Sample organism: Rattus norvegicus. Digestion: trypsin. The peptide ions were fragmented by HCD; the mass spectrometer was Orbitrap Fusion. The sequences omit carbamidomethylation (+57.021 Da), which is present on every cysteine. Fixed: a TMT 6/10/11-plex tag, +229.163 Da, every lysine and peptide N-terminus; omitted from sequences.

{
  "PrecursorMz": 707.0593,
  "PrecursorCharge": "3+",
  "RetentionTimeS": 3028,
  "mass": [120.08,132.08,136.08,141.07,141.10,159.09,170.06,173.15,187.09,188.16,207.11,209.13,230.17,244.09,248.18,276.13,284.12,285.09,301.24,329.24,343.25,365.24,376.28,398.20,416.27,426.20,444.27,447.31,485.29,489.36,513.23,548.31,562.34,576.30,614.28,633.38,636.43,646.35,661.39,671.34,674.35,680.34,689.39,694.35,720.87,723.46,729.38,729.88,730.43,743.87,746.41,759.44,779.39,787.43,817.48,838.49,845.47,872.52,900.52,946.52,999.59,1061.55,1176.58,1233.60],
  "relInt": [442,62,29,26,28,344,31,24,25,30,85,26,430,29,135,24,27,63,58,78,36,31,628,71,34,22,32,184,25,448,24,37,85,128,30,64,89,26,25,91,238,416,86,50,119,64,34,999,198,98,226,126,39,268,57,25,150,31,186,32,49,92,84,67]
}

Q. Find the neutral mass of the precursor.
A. M = (m/z − 1.00728) × 3 = 2118.156 Da.

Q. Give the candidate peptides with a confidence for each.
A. LGCGGILVFQDPADAK
Reliability: firm, 99%
Competing matches: none in contention

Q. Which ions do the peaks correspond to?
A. y(1) at 376.28; Imm-F at 120.08; whole tag at 230.17; b(6) at 787.43; b(5) at 674.35; y(5) at 730.43; b(7) at 900.52; y(2) at 447.31; a(6) at 759.44; y(3) at 562.34; y(4) at 633.38; b(8) at 999.59; b(1) at 343.25; a(7) at 872.52; DPA internal at 284.12; a(5) at 646.35

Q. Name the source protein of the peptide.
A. Poly [ADP-ribose] polymerase (Parp10, A0A8I6AH37), residues 45 to 60.